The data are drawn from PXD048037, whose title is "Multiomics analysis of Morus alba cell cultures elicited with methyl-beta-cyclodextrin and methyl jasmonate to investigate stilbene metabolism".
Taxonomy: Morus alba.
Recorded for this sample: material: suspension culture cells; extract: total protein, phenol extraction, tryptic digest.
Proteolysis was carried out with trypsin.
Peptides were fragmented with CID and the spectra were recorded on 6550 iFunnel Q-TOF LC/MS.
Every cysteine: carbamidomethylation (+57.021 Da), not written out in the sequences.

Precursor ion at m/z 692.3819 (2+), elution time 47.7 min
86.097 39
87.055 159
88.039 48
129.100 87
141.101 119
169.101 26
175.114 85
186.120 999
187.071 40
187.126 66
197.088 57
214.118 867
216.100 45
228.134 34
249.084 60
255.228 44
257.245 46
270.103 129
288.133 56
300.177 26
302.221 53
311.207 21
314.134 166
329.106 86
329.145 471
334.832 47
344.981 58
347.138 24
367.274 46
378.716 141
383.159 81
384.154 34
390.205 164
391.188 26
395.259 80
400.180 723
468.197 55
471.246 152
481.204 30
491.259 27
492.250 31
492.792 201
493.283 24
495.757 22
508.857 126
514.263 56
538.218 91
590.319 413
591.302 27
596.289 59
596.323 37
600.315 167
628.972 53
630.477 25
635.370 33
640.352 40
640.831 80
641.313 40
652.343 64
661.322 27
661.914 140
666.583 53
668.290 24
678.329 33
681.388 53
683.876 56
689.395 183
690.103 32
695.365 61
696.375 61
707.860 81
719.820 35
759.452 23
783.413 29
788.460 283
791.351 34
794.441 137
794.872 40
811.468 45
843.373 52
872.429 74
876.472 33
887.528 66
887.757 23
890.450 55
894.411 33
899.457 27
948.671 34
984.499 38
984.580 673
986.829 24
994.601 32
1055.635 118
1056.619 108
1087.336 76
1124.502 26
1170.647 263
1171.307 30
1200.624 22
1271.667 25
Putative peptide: NVDAPVVVVTGASR - 99%
Modified residues: none | Theoretical neutral mass: 1382.7518 Da | Mass error: -1.8 ppm | Explained intensity: 59% | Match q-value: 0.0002 | Measured neutral mass: 1382.749 Da
Ions assigned: a2 = 186.120; b2 = 214.118; b4 = 400.180; y10 = 984.580; b3 = 329.145; y6 = 590.319; y8 = 788.460; y12 = 1170.647; y10++ = 492.792; y7 = 689.395; y4 = 390.205; a1 = 87.055; b8 = 794.441; y11 = 1055.635; b4-NH3 = 383.159; y9 = 887.528; a2 M+1 = 187.126; b7 = 695.365; p-NH3++ = 683.876; D immonium = 88.039; internal-DA = 187.071; b9-NH3 = 876.472; y13++ = 635.370; y5 = 491.259